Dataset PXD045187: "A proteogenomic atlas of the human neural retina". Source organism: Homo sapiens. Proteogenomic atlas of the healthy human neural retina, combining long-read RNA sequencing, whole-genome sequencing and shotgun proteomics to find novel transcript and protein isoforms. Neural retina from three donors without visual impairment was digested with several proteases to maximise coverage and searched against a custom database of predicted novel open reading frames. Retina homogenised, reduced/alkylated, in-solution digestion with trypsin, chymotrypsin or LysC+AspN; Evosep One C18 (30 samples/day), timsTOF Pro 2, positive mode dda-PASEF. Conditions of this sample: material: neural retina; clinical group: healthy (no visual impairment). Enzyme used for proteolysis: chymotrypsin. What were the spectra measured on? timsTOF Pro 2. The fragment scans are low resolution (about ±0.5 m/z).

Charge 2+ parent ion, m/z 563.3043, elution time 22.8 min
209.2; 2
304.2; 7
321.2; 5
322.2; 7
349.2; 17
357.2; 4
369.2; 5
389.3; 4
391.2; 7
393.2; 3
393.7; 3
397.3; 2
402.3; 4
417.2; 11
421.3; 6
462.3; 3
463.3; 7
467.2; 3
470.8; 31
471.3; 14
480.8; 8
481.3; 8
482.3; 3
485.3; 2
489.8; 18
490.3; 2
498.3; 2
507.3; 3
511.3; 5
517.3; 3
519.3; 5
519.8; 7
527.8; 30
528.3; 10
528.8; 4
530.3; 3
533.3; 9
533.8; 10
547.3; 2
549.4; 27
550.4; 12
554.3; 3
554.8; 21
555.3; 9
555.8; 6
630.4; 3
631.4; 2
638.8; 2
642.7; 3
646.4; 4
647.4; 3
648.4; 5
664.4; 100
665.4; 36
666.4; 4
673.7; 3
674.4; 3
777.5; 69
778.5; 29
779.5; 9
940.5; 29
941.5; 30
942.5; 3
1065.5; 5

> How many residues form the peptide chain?
Peptide length = 9 residues.

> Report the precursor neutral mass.
(m/z − 1.00728) × 2 = 1124.594 Da.

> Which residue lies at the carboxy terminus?
Phenylalanine, F.

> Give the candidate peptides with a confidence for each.
ANYIDKVRF
Match confidence: 99%
Also possible: none in contention

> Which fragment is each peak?
  322.2 y2
  421.3 y3
  549.4 y4
  664.4 y5
  777.5 y6
  389.3 y6^2
  940.5 y7
  470.8 y7^2
  527.8 y8^2
  349.2 b3
  462.3 b4
  304.2 y2-H2O
  646.4 y5-H2O
  321.2 a3
  554.3 parent-H2O^2
  550.4 y4 isotope
  665.4 y5 isotope
  778.5 y6 isotope

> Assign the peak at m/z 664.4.
It is y5 at m/z 664.4: the last 5 residues (DKVRF), charge 1+.

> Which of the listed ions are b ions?
b3 and b4.

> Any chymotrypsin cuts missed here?
n = 1; after Y3.

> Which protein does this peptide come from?
Vimentin (VIM, P08670), residues 115 to 123.